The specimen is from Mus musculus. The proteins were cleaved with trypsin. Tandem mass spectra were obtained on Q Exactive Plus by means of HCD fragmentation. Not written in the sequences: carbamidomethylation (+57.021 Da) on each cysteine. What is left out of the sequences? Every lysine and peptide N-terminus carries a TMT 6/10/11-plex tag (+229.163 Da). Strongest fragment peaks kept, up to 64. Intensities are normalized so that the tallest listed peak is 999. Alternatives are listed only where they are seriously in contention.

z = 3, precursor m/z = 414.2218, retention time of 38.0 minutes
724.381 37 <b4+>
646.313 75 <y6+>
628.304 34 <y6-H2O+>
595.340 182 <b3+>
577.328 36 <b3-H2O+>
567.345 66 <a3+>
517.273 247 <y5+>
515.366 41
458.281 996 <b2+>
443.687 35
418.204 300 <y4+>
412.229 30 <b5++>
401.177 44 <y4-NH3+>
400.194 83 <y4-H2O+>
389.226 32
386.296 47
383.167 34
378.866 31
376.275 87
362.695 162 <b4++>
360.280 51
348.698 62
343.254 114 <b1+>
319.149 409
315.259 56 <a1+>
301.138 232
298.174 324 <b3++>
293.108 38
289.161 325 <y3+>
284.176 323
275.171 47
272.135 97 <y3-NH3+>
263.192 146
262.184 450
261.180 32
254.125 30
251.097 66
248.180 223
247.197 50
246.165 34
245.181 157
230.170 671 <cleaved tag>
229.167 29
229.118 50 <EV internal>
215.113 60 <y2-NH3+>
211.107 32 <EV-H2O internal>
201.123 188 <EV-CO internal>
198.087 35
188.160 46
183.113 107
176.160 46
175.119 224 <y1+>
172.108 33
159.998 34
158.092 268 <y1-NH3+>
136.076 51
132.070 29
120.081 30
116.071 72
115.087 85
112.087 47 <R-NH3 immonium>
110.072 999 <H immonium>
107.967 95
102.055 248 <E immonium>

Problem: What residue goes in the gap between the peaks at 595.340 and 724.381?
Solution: A residue mass of 129.043, that of glutamate (E), matches the observed gap of 129.041.

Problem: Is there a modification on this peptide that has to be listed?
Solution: The answer is no.

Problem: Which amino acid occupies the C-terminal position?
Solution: Arginine (R)

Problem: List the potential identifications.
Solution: {"LDHEVEGGR": "strong, 90%"}